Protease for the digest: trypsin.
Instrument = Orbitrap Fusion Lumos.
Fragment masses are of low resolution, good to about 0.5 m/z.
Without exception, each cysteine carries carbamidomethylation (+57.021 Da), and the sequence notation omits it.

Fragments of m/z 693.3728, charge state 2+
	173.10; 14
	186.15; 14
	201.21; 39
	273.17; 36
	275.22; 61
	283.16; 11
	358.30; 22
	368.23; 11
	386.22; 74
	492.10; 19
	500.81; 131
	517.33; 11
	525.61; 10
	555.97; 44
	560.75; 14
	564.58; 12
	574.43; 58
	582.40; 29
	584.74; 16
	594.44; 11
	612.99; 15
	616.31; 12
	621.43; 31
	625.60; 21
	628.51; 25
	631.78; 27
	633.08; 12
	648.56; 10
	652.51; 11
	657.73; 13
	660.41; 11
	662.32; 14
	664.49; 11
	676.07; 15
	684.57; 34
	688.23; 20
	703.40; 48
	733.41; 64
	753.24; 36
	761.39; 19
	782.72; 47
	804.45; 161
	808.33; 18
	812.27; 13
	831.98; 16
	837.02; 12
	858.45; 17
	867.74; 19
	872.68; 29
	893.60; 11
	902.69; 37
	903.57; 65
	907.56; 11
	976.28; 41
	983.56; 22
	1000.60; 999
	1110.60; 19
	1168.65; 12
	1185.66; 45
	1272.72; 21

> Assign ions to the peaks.
201.21 [b2]; 358.30 [a4]; 386.22 [b4]; 500.81 [y9++]; 555.97 [y10-H2O++]; 574.43 [y5]; 582.40 [b6]; 684.57 [p-H2O++]; 703.40 [y6]; 804.45 [y7]; 903.57 [y8]; 983.56 [y9-NH3]; 1000.60 [y9]; 1185.66 [y11]; 1272.72 [y12]

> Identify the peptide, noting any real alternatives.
{"LSGQPVTEGQTIR": "99%"}